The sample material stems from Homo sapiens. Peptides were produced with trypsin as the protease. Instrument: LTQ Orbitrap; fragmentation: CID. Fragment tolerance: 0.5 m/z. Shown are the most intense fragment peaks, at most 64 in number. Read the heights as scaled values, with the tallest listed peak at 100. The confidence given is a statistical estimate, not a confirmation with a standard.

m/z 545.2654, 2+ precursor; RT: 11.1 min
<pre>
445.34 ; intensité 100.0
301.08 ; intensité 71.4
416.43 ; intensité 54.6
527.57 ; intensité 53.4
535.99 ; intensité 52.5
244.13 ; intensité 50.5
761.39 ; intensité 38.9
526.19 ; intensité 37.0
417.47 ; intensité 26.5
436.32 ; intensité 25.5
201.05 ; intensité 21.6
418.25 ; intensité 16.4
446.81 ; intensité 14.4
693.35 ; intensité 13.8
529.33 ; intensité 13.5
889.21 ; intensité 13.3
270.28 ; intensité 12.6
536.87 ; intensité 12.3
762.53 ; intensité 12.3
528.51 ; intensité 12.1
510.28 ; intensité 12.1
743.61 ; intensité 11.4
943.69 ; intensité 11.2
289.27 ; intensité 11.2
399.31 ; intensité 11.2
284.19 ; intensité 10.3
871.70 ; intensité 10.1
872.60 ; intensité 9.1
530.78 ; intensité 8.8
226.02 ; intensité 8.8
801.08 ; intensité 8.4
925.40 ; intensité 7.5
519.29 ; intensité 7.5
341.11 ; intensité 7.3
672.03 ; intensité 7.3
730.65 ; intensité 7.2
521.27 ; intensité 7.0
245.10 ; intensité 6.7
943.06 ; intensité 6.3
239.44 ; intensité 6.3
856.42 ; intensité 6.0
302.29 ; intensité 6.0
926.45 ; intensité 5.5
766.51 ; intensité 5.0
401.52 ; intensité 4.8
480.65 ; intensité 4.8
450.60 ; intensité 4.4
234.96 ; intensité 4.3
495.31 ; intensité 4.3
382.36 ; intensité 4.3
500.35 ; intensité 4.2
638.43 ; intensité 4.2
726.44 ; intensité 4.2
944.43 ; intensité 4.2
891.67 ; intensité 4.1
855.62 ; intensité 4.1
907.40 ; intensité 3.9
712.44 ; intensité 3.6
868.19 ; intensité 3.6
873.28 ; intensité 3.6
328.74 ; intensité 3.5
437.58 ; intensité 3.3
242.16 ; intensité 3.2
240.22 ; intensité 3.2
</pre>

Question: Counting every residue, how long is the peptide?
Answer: It has 10 residues.

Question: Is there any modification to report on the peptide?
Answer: Modifications to report: none.

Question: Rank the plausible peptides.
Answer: {"AEQSQQEAAK": "99%"}

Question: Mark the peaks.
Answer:
289.27: y3
761.39: y7
445.34: y8++
201.05: b2
416.43: b4
529.33: y5-NH3
399.31: b4-NH3
526.19: b5-H2O
925.40: b9-H2O
301.08: a3
535.99: precursor-H2O++
762.53: y7 iso1

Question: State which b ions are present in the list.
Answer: b2 and b4.

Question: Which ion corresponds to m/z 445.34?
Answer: That peak, m/z 445.34, is y8++: the last 8 residues (QSQQEAAK), charge 2+.

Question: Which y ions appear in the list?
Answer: y3, y7 and y8.

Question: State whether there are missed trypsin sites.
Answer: The peptide contains none.